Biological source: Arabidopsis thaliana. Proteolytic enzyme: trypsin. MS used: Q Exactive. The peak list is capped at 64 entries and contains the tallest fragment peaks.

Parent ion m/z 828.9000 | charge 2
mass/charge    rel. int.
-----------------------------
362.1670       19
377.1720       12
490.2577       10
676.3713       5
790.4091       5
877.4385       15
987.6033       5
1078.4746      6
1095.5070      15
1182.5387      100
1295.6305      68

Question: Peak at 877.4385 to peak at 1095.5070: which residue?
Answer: Difference 218.0685, in line with tryptophan (W) with dioxidation (residue mass 218.0691).

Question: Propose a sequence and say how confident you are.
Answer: {"DFVLSW[Dioxidation]SNSVLSDR": "strong"}

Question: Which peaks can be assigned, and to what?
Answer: y(10) (1182.5387), y(11) (1295.6305), b(3) (362.1670), y(8) (877.4385), y(9) (1095.5070), y(3) (377.1720), y(4) (490.2577), y(9)-NH3 (1078.4746), y(7) (790.4091), y(6) (676.3713)

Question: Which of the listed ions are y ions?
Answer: y3, y4, y6, y7, y8, y9, y10 and y11.

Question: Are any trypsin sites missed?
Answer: None present.

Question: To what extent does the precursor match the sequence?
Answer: Computed m/z 828.8968, giving +3.8 ppm error.

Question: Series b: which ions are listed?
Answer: b3.